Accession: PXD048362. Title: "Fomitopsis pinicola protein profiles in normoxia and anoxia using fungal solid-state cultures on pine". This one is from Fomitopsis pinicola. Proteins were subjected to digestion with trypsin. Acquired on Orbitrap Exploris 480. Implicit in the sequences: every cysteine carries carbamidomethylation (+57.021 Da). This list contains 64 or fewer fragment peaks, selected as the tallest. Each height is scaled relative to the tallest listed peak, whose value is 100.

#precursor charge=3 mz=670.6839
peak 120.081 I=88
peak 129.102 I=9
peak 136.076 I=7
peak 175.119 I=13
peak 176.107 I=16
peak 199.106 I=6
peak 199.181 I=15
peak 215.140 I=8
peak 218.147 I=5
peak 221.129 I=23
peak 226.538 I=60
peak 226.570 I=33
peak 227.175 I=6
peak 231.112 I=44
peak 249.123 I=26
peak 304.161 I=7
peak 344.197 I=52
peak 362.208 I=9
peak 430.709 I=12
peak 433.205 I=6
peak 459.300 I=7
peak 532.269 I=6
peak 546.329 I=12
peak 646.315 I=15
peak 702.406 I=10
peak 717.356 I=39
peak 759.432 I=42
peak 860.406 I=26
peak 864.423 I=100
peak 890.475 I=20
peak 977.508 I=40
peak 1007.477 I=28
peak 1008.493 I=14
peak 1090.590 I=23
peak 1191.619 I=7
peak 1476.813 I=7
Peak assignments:
y2: 218.147
y5: 459.300
y6: 546.329
y8: 702.406
y9: 759.432
y10: 890.475
b2: 199.106
b8: 860.406
b8++: 430.709
b9: 1007.477
y1-H2O: 129.102
b12-NH3++: 646.315
immonium F: 120.081
Ranked matches:
  TPKEFAADFLMGGVSAAVAK, 0.90
Mods: none
Molecular formula: C91H144N22O27S
Precursor error: +0.3 ppm
Bonds covered: 9 of 19
Precursor neutral mass: 2009.030 Da
Order not shown by the fragments: T1-P2, K3-D8, G13-V14, A16-V18, A19-K20
Probable co-eluting peptide: FTLIFANVEER (2+), giving y1 175.119, b2 249.123, y2 304.161, b3 362.208, y3 433.205, y4 532.269, y9 1090.590